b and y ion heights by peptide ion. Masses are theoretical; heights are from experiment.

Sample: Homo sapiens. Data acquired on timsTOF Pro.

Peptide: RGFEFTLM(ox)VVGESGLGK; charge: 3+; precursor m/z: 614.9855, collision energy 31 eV
317.218 (33) y3
361.198 (37) b3
374.240 (53) y4
423.240 (48) y9++
426.224 (35) b7++
461.272 (34) y5
490.241 (53) b4
499.742 (38) b8++
549.276 (34) b9++
598.810 (21) b10++
637.309 (49) b5
647.336 (88) y7
738.357 (17) b6
746.404 (27) y8
845.473 (100) y9
851.441 (38) b7
992.508 (50) y10
998.476 (23) b8
1097.545 (14) b9

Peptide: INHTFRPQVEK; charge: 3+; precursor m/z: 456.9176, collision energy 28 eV
228.134 (94) b2
276.155 (66) y2
300.671 (53) y5++
365.193 (81) b3
375.224 (65) y3
378.722 (63) y6++
385.209 (59) b6++
433.735 (65) b7++
466.241 (63) b4
497.764 (83) b8++
502.780 (100) y8++
503.282 (61) y4
547.299 (82) b9++
571.309 (57) y9++
600.335 (60) y5
613.309 (30) b5
628.331 (81) y10++
756.436 (12) y6
903.505 (56) y7
1004.552 (27) y8
1141.611 (27) y9

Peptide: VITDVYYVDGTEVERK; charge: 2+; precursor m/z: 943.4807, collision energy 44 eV
303.214 (69) y2
314.207 (89) b3
429.234 (100) b4
432.257 (60) y3
528.303 (39) b5
531.325 (79) y4
660.367 (36) y5
691.366 (31) b6
818.437 (55) y7
854.429 (39) b7
933.464 (54) y8
953.498 (44) b8
1032.532 (35) y9
1068.525 (10) b9
1125.546 (17) b10
1195.595 (37) y10
1358.659 (39) y11
1457.727 (10) y12
1572.754 (20) y13

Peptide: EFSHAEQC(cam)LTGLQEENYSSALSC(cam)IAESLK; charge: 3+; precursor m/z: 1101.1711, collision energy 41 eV
260.197 (68) y2
277.118 (70) b2
347.229 (100) y3
476.271 (29) y4
501.209 (9) b4
547.309 (89) y5
602.259 (35) b10++
630.769 (79) b11++
633.324 (86) y12++
660.393 (35) y6
687.311 (52) b12++
701.289 (26) b6
751.341 (69) b13++
771.877 (59) y14++
815.862 (60) b14++
820.423 (45) y7
829.348 (19) b7
836.398 (51) y15++
880.383 (63) b15++
900.920 (49) y16++
907.455 (63) y8
937.405 (67) b16++
964.949 (73) y17++
989.378 (22) b8
1018.936 (50) b17++
1020.539 (34) y9
1050.002 (50) y19++
1062.452 (76) b18++
1091.577 (40) y10
1100.526 (42) y20++
1102.462 (67) b9
1141.487 (42) b20++
1157.068 (53) y21++
1178.609 (38) y11
1198.029 (49) b21++
1203.510 (9) b10
1260.531 (24) b11
1265.641 (19) y12
1301.112 (47) y23++
1321.560 (26) b23++
1373.615 (9) b12
1413.621 (9) b25++
1428.704 (31) y13
1478.142 (49) b26++
1521.658 (35) b27++

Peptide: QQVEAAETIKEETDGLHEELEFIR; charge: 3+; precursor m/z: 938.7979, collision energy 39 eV
257.124 (85) b2
339.203 (12) y5++
356.193 (33) b3
536.775 (91) y8++
556.273 (26) b5
564.314 (100) y4
621.828 (81) y10++
627.310 (52) b6
677.398 (47) y5
679.341 (84) y11++
729.360 (34) b13++
729.865 (53) y12++
756.352 (53) b7
806.441 (42) y6
815.384 (46) b15++
857.400 (43) b8
858.907 (87) y14++
871.926 (57) b16++
922.955 (46) y15++
935.483 (52) y7
940.455 (62) b17++
1004.977 (63) b18++
1072.542 (43) y8
1165.579 (66) y20++
1242.648 (71) y10
1264.095 (74) b22++
1279.635 (44) y22++

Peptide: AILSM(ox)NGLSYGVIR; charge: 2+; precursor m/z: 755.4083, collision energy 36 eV
298.213 (41) b3
385.245 (47) b4
387.271 (23) y3
444.293 (100) y4
532.280 (11) b5
607.356 (59) y5
646.323 (23) b6
694.388 (97) y6
703.344 (40) b7
807.472 (35) y7
864.494 (40) y8
903.460 (22) b9
978.537 (37) y9
1066.524 (21) b10
1123.545 (26) b11
1125.572 (25) y10
1212.604 (51) y11
1222.614 (23) b12
1325.688 (30) y12